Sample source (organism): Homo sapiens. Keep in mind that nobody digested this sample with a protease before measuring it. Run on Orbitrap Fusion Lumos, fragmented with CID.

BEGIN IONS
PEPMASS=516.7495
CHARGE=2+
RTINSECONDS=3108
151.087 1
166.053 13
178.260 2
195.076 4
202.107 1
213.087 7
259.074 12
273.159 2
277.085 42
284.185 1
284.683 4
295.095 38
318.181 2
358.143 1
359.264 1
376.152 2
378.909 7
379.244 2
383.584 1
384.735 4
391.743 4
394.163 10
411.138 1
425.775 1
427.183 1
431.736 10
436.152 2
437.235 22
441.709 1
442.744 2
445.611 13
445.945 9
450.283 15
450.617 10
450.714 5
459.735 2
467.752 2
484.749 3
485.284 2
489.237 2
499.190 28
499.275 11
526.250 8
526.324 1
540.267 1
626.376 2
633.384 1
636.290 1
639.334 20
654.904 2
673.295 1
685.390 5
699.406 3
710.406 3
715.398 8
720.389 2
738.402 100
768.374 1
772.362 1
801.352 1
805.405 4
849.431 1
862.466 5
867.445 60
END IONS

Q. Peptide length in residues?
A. Length: 9 residues.

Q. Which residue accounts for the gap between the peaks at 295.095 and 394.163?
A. The two peaks differ by 99.068; this matches valine (V), residue mass 99.068.

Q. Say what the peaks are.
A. 166.05 y1 +M(ox), 295.10 y2 +E, 394.16 y3 +V, 636.29 y5 +EL, 526.25 b5, 639.33 b6 +L, 738.40 b7 +V, 867.45 b8 +E, 277.09 y2-H2O, 376.15 y3-H2O, 489.24 y4-H2O, 720.39 b7-H2O, 849.43 b8-H2O, 710.41 a7, 484.75 parent-CH4SO++, 427.18 internal PAEE, 540.27 internal PAEEL

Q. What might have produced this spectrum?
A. VPAEELVEM(ox) (0.99)